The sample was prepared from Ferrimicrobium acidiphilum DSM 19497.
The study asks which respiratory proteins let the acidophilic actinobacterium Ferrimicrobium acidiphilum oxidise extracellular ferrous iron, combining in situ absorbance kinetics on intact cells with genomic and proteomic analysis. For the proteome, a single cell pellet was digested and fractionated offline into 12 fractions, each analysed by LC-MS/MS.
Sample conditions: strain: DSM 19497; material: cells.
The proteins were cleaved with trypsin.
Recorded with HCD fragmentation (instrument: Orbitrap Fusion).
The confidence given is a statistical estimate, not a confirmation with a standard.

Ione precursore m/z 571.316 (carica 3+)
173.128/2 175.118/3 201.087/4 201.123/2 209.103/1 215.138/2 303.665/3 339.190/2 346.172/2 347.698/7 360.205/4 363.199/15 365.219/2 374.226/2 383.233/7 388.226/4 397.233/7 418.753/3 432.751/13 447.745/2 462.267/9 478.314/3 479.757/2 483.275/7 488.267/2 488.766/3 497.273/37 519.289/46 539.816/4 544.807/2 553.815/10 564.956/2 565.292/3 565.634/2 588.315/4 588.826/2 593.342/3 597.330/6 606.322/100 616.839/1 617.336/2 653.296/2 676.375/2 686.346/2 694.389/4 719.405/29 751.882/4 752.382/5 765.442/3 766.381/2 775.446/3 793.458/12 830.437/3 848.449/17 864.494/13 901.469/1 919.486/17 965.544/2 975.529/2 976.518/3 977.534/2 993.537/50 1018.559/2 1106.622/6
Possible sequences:
1. KVIHDTVAEISGVSTR [secure]
Modified residues: none | Protein: RNA-binding protein KhpB (khpB, A0A0D8FT43) | Neutral mass: 1710.926 Da | Order not shown by the fragments: K1-I3, S14-T15
Fragment matches: 173.128 (int TV-CO), 175.118 (y1), 201.087 (int AE), 201.123 (int TV), 303.665 (y6²⁺), 346.172 (y3-NH3), 347.698 (b6²⁺), 360.205 (y7²⁺), 363.199 (y3), 388.226 (b7-H2O²⁺), 397.233 (b7²⁺), 432.751 (b8²⁺), 462.267 (y4), 478.314 (b4), 488.267 (b9-H2O²⁺), 488.766 (b9-H2O²⁺ iso1), 497.273 (b9²⁺), 519.289 (y5), 544.807 (b10-H2O²⁺), 553.815 (b10²⁺), 588.315 (y6-H2O), 593.342 (b5), 597.330 (b11²⁺), 606.322 (y6), 616.839 (b12-H2O²⁺), 617.336 (b12-H2O²⁺ iso1), 676.375 (b6-H2O), 686.346 (y13²⁺), 694.389 (b6), 719.405 (y7), 775.446 (b7-H2O), 793.458 (b7), 830.437 (y8-H2O), 848.449 (y8), 864.494 (b8), 901.469 (y9-H2O), 919.486 (y9), 965.544 (a9), 975.529 (b9-H2O), 976.518 (b9-NH3), 993.537 (b9), 1018.559 (y10), 1106.622 (b10)